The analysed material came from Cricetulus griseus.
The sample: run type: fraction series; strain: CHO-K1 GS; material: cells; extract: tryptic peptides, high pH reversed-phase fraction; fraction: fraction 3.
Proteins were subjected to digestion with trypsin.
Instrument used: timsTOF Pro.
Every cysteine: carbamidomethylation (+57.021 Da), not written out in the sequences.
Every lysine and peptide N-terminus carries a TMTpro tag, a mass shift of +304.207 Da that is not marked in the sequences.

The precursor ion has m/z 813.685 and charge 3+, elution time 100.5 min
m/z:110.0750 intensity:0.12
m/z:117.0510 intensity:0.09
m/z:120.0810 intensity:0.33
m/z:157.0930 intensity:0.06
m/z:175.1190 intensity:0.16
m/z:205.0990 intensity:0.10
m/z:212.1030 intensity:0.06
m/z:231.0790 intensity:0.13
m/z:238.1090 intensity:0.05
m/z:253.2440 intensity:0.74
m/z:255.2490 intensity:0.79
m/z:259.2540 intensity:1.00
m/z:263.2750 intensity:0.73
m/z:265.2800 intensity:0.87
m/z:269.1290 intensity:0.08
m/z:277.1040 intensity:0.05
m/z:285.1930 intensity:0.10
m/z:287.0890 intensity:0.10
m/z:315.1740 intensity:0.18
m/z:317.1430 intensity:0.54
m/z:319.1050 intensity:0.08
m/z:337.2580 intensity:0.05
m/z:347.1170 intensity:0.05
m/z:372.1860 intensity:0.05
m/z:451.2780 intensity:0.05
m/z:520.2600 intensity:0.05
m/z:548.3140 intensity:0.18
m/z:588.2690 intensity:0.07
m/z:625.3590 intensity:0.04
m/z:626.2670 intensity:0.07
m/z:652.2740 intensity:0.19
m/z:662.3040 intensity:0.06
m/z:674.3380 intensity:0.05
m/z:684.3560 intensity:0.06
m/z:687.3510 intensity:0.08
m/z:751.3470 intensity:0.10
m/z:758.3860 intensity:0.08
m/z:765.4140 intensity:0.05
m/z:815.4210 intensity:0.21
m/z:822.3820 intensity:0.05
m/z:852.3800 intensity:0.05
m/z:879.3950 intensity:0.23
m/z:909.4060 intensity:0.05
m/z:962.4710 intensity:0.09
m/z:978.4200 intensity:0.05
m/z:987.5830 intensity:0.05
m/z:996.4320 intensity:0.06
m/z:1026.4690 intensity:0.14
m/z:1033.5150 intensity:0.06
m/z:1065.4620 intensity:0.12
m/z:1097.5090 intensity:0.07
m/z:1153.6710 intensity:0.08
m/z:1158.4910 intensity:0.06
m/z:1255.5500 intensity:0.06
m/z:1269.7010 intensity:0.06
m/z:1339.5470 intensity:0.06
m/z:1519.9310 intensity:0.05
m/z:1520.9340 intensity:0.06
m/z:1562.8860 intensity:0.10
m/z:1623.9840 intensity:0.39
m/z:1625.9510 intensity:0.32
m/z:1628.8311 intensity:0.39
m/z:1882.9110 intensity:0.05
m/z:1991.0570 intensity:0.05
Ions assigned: [(120.0810, "Imm-F"), (175.1190, "y1"), (652.2740, "y6"), (674.3380, "b4-H2O"), (751.3470, "y7"), (822.3820, "y8"), (852.3800, "b5"), (879.3950, "y9"), (909.4060, "b6"), (962.4710, "y10-CH4SO"), (978.4200, "b7-H2O"), (996.4320, "b7"), (1026.4690, "y10"), (1097.5090, "y11")]
Likeliest peptide: DQGSCGSCWAFGAVGAM[Oxidation]SDR
Probability correct: 90%
Modifications: oxidation on M17 | Chemical formula: C93[13C]7H152N28[15N]2O35S3 | Monoisotopic mass: 2438.0374 Da | Share of listed intensity explained: 15% | Bond coverage: 10 of 19 | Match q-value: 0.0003 | Source protein: Cathepsin B (Ctsb, G3H0L9) | Residues: 101-120 | Species: Cricetulus griseus | Order taken from the database: D1-C5, C8-W9, G15-D19